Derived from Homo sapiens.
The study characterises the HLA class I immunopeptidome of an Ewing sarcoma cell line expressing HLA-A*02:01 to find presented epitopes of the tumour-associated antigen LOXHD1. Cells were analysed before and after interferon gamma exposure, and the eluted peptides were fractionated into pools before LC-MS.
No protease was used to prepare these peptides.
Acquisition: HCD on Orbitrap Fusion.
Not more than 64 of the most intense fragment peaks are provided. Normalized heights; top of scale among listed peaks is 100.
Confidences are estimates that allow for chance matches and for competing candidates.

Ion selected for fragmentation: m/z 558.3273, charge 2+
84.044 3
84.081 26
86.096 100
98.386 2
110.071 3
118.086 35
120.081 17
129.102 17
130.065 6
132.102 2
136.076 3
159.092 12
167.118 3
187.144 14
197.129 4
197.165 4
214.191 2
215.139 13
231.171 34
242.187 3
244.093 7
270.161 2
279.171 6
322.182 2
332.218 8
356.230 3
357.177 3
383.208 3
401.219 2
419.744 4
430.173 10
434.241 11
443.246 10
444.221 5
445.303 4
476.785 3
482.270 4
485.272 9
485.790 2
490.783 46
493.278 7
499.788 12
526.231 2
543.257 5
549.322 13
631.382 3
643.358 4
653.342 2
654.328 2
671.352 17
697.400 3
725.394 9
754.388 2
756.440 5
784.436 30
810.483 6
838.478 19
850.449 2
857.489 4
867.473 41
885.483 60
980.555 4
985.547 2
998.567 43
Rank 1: KINEWLTLV (99%)
Formula: C53H86N12O14; Theoretical neutral mass: 1114.6386 Da; Precursor error: +1.3 ppm; Intensity explained: 82%; Bond coverage: 7 of 8; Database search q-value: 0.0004; Species: Homo sapiens; Measured neutral mass: 1114.640 Da; Residues whose order the peaks leave open: K1-I2
Interpreted peaks: imm(E-H2O) at 84.044; imm(K-NH3) at 84.081; imm(L/I) at 86.096; y1+ at 118.086; imm(W) at 159.092; LT-CO internal at 187.144; LT-H2O internal at 197.129; a2+ at 214.191; LT internal at 215.139; y2+ at 231.171; b2+ at 242.187; NE internal at 244.093; y3+ at 332.218; b3+ at 356.230; INE internal at 357.177; WLT-H2O internal at 383.208; WLT internal at 401.219; NEW internal at 430.173; b7-H2O++ at 434.241; b7++ at 443.246; y4+ at 445.303; b4+ at 485.272; b8-H2O++ at 490.783; b8++ at 499.788; INEW internal at 543.257; p-H2O++ at 549.322; y5+ at 631.382; a5+ at 643.358; b5-H2O+ at 653.342; b5-NH3+ at 654.328; b5+ at 671.352; a6+ at 756.440; b6+ at 784.436; a7+ at 857.489; b7-H2O+ at 867.473; b7+ at 885.483; b8-H2O+ at 980.555; b8+ at 998.567